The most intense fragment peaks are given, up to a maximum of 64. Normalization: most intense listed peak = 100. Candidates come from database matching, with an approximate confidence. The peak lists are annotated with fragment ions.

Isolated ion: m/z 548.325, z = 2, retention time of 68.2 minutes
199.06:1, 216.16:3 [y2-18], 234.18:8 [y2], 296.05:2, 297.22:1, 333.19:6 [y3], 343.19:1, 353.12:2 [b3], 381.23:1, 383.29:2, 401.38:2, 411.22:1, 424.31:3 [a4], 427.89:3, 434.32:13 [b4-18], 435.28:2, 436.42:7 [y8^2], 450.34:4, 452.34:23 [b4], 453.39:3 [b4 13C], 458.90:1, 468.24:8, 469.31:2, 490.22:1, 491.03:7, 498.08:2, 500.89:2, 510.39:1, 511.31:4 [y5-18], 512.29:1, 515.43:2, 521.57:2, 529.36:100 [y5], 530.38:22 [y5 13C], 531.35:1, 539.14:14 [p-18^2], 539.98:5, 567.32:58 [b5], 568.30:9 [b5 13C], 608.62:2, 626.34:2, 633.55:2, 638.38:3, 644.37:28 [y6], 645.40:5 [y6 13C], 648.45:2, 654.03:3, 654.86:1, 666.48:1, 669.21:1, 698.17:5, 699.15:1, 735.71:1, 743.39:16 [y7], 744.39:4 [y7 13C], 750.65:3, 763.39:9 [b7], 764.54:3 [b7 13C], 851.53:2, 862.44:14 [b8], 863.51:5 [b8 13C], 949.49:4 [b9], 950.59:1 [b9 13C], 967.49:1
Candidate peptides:
1. (-17.03)-QLKVDPVVSK: 0.99
Modified residues: cyclisation to pyroglutamate on the N-terminus
Molecular formula: C50H86N12O15
Monoisotopic mass: 1094.6336 Da
Matched intensity: 81%
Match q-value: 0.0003

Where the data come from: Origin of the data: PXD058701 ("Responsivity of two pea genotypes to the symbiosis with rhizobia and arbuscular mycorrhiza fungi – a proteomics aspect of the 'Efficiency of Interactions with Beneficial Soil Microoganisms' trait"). Organism: Lathyrus oleraceus. The study compares root proteome responses of a highly symbiotically responsive pea genotype (k-8274) and a low-responsive genotype (k-3358) grown in non-sterile soil. Plants were left uninoculated, given mineral nitrogen, inoculated with rhizobia, or co-inoculated with rhizobia and arbuscular mycorrhizal fungi, and roots were harvested after four weeks. This deposit holds only a subset of runs (control and rhizobia plus AMF). Sample conditions: strain: k-3358 (low responsive); material: root; treatment: non-inoculated control; time: 4 weeks growth; medium: non-sterile soil. Protease for the digest: trypsin. Instrument: LTQ Orbitrap; fragmentation: CID. Low-resolution MS/MS; allow 0.5 m/z on fragment masses.